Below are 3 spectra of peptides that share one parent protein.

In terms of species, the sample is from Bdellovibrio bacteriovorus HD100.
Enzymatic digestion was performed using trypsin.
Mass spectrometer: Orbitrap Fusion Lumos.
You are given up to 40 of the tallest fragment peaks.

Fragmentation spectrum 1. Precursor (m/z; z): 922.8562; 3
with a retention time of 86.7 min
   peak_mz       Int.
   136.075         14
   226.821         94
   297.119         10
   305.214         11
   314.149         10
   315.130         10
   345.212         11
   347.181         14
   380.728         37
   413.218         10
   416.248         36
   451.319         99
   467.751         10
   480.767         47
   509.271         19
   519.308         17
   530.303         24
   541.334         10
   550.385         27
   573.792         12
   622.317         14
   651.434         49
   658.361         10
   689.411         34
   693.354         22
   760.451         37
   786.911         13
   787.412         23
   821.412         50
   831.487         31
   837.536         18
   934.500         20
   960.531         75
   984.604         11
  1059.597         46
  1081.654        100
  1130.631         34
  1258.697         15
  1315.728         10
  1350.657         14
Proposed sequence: [TMTpro]-VDGLAAEVAQGQEIPFSVTVK[TMTpro] - 99%
Labelled peaks:
297.119 int. GQE-H2O
305.214 intact tag
315.130 int. GQE
451.319 y1
519.308 b2
541.334 y7^2
550.385 y2
651.434 y3
689.411 b4
760.451 b5
831.487 b6
837.536 y5
960.531 b7
984.604 y6
1059.597 b8
1081.654 y7
1130.631 b9
1258.697 b10

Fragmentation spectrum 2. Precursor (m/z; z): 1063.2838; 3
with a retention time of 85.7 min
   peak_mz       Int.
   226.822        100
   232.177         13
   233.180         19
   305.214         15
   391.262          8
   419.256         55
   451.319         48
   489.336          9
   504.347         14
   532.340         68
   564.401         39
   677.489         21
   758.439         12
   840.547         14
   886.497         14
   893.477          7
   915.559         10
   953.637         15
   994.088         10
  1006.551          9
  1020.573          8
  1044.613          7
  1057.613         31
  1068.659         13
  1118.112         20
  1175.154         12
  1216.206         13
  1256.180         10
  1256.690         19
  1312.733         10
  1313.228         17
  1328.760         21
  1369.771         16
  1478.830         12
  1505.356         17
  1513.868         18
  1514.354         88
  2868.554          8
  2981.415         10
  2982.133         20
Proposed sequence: [TMTpro]-NLPEGATLTASQAEK[TMTpro]DLYLLK[TMTpro] - 99%
Labelled peaks:
305.214 intact tag
391.262 a1
419.256 b1
451.319 y1
504.347 a2
532.340 b2
564.401 y2
677.489 y3
758.439 b4
840.547 y4
886.497 b6
953.637 y5
994.088 y12^2
1044.613 y13^2
1057.613 prec-NH3^3
1068.659 y6
1118.112 b16^2
1256.180 b18^2
1256.690 b18^2 isotope
1312.733 b19^2
1313.228 b19^2 isotope
1328.760 y19^2

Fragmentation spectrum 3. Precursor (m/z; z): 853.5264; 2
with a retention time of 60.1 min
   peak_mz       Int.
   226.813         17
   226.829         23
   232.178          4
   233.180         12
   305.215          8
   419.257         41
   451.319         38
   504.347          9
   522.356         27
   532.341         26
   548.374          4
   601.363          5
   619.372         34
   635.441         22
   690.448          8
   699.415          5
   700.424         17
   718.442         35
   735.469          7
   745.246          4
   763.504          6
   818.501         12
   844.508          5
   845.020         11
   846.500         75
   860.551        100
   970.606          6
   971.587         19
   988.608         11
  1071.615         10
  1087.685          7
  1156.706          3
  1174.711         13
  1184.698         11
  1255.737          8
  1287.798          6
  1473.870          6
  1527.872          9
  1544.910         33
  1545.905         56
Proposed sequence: [TMTpro]-NISVQPQLAK[TMTpro] - 99%
Labelled peaks:
305.215 intact tag
419.257 b1
451.319 y1
504.347 a2
522.356 y2
532.341 b2
601.363 b3-H2O
619.372 b3
635.441 y3
690.448 a4
700.424 b4-H2O
718.442 b4
763.504 y4
818.501 a5
845.020 prec-NH3^2
846.500 b5
860.551 y5
971.587 y6-NH3
988.608 y6
1071.615 b7
1087.685 y7
1156.706 y8-H2O
1174.711 y8
1184.698 b8
1255.737 b9
1287.798 y9

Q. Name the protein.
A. Lipoprotein (Bd0415, Q6MQP5).

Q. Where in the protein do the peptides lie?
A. NLPEGATLTASQAEKDLYLLK (123-143), VDGLAAEVAQGQEIPFSVTVK (205-225), NISVQPQLAK (290-299).

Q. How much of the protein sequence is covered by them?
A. Residues covered: 52; residues in the protein: 356; coverage: 15%.